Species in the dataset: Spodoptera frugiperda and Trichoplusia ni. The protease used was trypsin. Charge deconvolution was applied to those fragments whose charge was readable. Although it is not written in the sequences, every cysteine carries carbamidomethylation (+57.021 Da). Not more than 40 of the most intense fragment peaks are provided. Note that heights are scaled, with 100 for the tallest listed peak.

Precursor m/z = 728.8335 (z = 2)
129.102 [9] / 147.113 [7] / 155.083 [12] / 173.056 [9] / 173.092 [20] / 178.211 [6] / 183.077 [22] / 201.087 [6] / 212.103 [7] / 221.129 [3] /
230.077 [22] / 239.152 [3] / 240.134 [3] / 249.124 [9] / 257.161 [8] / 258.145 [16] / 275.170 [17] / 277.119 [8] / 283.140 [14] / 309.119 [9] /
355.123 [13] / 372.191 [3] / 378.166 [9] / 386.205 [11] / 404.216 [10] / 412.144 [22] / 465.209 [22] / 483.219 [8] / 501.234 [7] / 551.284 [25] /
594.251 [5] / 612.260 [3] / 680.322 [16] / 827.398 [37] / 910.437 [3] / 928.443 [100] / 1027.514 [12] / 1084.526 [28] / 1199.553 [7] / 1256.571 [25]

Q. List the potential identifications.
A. EAGDGVTFEFEQK
Match probability: 0.99
Other contenders: none

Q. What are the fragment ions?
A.
| m/z | ion |
|---|---|
| 928.44 | y7 |
| 827.40 | y6 |
| 1084.53 | y9 |
| 551.28 | y4 |
| 1256.57 | y11 |
| 183.08 | b2-H2O |
| 412.14 | b5-H2O |
| 230.08 | int(GDG) |
| 173.09 | a2 |
| 275.17 | y2 |
| 680.32 | y5 |
| 258.15 | y2-NH3 |
| 355.12 | b4-H2O |
| 1027.51 | y8 |
| 386.21 | y3-H2O |
| 404.22 | y3 |
| 378.17 | int(TFE) |
| 173.06 | int(GD) |
| 129.10 | y1-H2O |
| 249.12 | int(TF) |
| 277.12 | int(FE) |
| 257.16 | y2-H2O |
| 1199.55 | y10 |
| 147.11 | y1 |
| 201.09 | b2 |
| 910.44 | y7-H2O |
| 612.26 | b7-H2O |
| 221.13 | int(TF-CO) |

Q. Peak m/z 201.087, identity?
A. The ion at m/z 201.087 is b2, corresponding to the first 2 residues (EA), charge 1+.